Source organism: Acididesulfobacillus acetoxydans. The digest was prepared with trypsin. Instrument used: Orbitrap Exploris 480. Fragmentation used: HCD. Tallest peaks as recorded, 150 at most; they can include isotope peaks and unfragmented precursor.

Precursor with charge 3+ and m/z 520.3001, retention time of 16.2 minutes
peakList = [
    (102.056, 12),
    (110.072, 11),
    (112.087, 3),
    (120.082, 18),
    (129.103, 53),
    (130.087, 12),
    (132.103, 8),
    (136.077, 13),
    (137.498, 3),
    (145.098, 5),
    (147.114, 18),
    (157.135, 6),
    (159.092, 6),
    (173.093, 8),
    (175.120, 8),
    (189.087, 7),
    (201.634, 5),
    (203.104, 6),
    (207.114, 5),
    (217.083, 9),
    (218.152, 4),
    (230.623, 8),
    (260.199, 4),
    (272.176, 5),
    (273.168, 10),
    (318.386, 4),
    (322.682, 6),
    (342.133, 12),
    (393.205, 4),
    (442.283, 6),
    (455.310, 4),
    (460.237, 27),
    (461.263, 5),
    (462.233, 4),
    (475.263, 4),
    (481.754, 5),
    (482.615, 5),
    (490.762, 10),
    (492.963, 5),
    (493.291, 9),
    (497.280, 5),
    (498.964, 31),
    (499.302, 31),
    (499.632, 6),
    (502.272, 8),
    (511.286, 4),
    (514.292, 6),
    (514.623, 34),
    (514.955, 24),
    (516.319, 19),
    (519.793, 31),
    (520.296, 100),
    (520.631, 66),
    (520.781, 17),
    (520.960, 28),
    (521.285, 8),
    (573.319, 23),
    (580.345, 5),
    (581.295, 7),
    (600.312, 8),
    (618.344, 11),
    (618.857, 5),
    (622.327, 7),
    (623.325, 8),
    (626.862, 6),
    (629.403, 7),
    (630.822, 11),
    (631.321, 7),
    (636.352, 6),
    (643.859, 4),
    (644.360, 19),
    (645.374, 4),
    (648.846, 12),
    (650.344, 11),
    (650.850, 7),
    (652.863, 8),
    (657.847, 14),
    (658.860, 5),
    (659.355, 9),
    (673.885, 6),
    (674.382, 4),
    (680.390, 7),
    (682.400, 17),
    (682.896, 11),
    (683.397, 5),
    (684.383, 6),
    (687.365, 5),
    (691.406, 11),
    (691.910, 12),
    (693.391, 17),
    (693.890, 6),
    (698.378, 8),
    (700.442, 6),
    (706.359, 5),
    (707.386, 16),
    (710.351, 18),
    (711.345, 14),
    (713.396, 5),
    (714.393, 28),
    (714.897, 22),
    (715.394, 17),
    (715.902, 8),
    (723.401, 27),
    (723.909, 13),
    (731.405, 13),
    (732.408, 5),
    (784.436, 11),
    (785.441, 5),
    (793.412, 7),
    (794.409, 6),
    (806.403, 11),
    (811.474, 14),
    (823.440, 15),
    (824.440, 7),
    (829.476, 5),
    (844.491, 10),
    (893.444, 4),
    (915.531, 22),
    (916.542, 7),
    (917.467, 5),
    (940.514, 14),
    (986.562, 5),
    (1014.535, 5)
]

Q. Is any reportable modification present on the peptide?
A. Yes; oxidation on M4.

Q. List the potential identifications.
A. RVGM(+15.99)IAAIERGEKI (99%)

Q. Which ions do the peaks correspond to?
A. imm. E 102.056, imm. R-NH3 112.087, y1 132.103, b4^2+ 230.623, y2 260.199, b6^2+ 322.682, b4 460.237, precursor-CH4SO^3+ 498.964, precursor-CH4SO^3+ M+1 499.302, precursor-CH4SO^3+ M+2 499.632, precursor-H2O^3+ 514.292, precursor-NH3^3+ 514.623, precursor-NH3^3+ M+1 514.955, precursor^3+ 520.296, precursor^3+ M+1 520.631, precursor^3+ M+2 520.960, b5 573.319, b6 644.360, b12^2+ 650.344, b12^2+ M+1 650.850, y13-NH3^2+ 693.391, y13-NH3^2+ M+1 693.890, b7-NH3 698.378, y6-H2O 713.396, b13^2+ 714.393, b13^2+ M+1 714.897, b13^2+ M+2 715.394, b13^2+ M+3 715.902, y6 731.405, y6 M+1 732.408, y7 844.491, y8 915.531, y8 M+1 916.542, y9 986.562

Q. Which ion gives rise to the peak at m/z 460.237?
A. m/z 460.237 is identified as b4, representing the first 4 residues (RVGM), charge 1+.

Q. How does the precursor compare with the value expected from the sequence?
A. Calculation gives m/z 520.2960, hence an error of +7.9 ppm.

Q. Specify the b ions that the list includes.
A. b4, b5, b6, b12 and b13.